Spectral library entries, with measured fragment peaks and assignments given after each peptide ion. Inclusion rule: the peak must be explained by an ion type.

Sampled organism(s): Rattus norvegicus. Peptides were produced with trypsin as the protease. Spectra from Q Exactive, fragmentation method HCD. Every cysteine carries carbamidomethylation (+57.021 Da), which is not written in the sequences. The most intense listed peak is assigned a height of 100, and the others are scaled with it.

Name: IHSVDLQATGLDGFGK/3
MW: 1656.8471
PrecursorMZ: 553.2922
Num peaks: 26
147.113 43 y(1)
187.107 9 y(2)-NH3
204.135 39 y(2)
212.104 12 ATG-H2O internal
223.156 65 a(2)
230.115 10 ATG internal
251.151 100 b(2)
302.137 8 SVD internal
333.186 11 b(6) 2+
338.183 16 b(3)
351.204 20 y(3)
357.175 8 DLQ internal
408.225 53 y(4)
419.240 12 b(4)-H2O
523.252 46 y(5)
534.266 10 b(5)-H2O
636.333 18 y(6)
647.349 21 b(6)-H2O
665.362 56 b(6)
693.357 79 y(7)
764.378 18 y(15)-NH3 2+
793.421 28 b(7)
794.410 59 y(8)
847.433 30 b(8)-NH3
864.457 18 b(8)
865.442 43 y(9)
Estimated probability: 0.99

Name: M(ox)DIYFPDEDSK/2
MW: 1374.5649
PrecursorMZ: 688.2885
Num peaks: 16
147.113 37 y(1)
199.071 29 b(2)-CH4SO
234.144 15 y(2)
245.059 7 b(2)-H2O
263.069 78 b(2)
332.145 10 y(3)-NH3
348.160 14 a(3)
349.170 12 y(3)
376.153 71 b(3)
457.154 22 PDED internal
478.211 19 y(4)
593.241 9 y(5)
672.282 11 y(6)-H2O
690.292 100 y(6)
1000.423 60 y(8)
1113.510 12 y(9)
Estimated probability: 0.99

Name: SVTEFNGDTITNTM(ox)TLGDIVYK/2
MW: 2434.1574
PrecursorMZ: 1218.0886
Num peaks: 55
147.113 19 y(1)
159.113 24 a(2)
187.108 29 b(2)
203.103 7 TE-CO internal
213.087 12 TE-H2O internal
231.097 40 TE internal
262.118 8 FN internal
270.145 28 b(3)-H2O
288.156 19 b(3)
292.166 5 y(2)-H2O
310.176 71 y(2)
378.165 13 TEF internal
385.209 5 GDIV internal
399.185 42 b(4)-H2O
409.244 42 y(3)
417.197 26 b(4)
434.169 11 FNGD internal
492.208 6 TEFN internal
522.327 34 y(4)
546.253 15 b(5)-H2O
637.354 14 y(5)
660.302 12 b(6)-H2O
661.287 7 b(6)-NH3
678.308 8 b(6)
694.377 66 y(6)
718.302 6 b(7)-NH3
735.329 7 b(7)
807.461 23 y(7)
832.347 9 b(8)-H2O
833.335 8 b(8)-NH3
850.363 16 b(8)
908.508 28 y(8)
933.398 13 b(9)-H2O
934.379 12 b(9)-NH3
951.401 10 b(9)
1046.482 12 b(10)-H2O
1047.469 10 b(10)-NH3
1055.551 17 y(9)
1064.495 6 b(10)
1156.592 23 y(10)
1206.631 17 y(11)-CH4SO
1253.606 6 y(11)-NH3
1270.634 38 y(11)
1307.684 41 y(12)-CH4SO
1353.661 7 y(12)-H2O
1354.659 13 y(12)-NH3
1371.681 100 y(12)
1420.775 10 y(13)-CH4SO
1484.761 24 y(13)
1521.822 12 y(14)-CH4SO
1585.807 24 y(14)
1693.855 15 y(16)-CH4SO
1739.840 6 y(16)-H2O
1757.863 37 y(16)
1871.912 27 y(17)
Estimated probability: 0.99

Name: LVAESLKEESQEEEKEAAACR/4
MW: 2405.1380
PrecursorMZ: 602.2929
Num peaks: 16
175.119 21 y(1)
185.165 100 a(2)
213.160 41 b(2)
270.109 11 AES-H2O internal
288.118 12 AES internal
406.187 10 y(3)
477.221 7 y(4)
548.260 17 y(5)
677.304 24 y(6)
732.005 14 y(19) 3+
765.026 8 y(20) 3+
805.402 12 y(7)
833.357 7 y(14) 2+
897.403 8 y(15) 2+
934.435 6 y(8)
1063.494 5 y(9)
Estimated probability: 0.99

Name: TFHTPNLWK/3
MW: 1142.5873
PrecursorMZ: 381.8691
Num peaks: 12
147.113 100 y(1)
159.091 79 immonium W
221.129 18 a(2)
316.165 10 y(2)-NH3
333.191 41 y(2)
368.173 13 b(3)-H2O
386.185 34 b(3)
446.277 12 y(3)
469.216 12 b(4)-H2O
487.229 19 b(4)
657.366 28 y(5)
758.419 14 y(6)
Estimated probability: 0.95